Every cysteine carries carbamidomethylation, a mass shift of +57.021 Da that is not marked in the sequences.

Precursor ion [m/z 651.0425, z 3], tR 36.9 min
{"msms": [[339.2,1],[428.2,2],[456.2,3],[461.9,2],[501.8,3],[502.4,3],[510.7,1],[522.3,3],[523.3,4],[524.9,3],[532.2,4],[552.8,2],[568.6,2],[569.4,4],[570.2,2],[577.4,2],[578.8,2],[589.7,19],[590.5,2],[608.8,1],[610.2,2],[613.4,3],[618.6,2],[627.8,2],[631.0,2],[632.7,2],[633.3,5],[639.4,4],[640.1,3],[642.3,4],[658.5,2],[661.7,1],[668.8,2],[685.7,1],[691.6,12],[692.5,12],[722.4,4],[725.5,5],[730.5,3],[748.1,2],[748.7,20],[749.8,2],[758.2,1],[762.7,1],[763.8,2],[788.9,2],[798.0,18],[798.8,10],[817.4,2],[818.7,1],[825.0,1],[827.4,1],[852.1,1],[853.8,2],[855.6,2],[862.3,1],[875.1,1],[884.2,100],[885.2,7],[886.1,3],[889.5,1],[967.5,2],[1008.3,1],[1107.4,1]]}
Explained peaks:
456.2 → b5
502.4 → y5
569.4 → b6
578.8 → y11^2+
589.7 → y17^3+
691.6 → y13^2+
725.5 → b14^2+
730.5 → y7
748.7 → y14^2+
798.0 → y15^2+
884.2 → y17^2+
ID: AIGDVLPELKGKLDGAAQR
Chance of being right: 0.99
Runners-up: none in contention
Molecular formula: C85H147N25O27
Precursor mass error: +8.1 ppm
Bonds covered: 7 of 18
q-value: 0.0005
Source protein: Glyceraldehyde-3-phosphate dehydrogenase (C8U37_105161, A0A2T5IN64)
Taxon: Trichococcus patagoniensis
Measured neutral mass: 1950.106 Da
Residues the ladder does not order: A1-I2, G3-D4, P7-E8, L9-K12, L13-D14, G15-R19

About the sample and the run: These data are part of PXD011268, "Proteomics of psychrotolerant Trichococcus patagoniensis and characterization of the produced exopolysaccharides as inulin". Species: Trichococcus patagoniensis. Experimental condition: strain: DSM 18806T; material: cells; treatment: growth at 30 °C; extract: French press lysate, in-gel tryptic digest; fraction: gel slice c. The proteins were cleaved with trypsin. MS/MS on LTQ Orbitrap, fragmentation by CID. Fragment tolerance: 0.5 m/z.